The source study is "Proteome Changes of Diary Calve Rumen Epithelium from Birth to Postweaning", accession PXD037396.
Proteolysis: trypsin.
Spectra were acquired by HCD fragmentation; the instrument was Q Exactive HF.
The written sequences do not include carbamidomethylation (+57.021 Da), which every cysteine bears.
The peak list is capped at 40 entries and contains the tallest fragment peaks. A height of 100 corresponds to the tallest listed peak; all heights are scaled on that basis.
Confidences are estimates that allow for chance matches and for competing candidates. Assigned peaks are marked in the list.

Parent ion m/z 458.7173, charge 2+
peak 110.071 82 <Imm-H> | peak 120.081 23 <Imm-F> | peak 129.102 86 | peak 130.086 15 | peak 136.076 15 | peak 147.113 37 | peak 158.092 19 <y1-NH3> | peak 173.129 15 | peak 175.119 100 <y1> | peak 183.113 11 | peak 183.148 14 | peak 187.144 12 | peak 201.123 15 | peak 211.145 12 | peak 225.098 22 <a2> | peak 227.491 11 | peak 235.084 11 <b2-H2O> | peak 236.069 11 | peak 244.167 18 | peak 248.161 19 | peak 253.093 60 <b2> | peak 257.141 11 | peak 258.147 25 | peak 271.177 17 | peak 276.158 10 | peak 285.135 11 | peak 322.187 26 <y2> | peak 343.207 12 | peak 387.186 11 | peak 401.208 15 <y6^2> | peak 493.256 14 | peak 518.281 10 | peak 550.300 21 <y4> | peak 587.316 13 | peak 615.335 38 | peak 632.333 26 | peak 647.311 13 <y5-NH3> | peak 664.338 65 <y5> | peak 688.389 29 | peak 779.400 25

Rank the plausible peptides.
DHNVEFR
ID confidence: 99%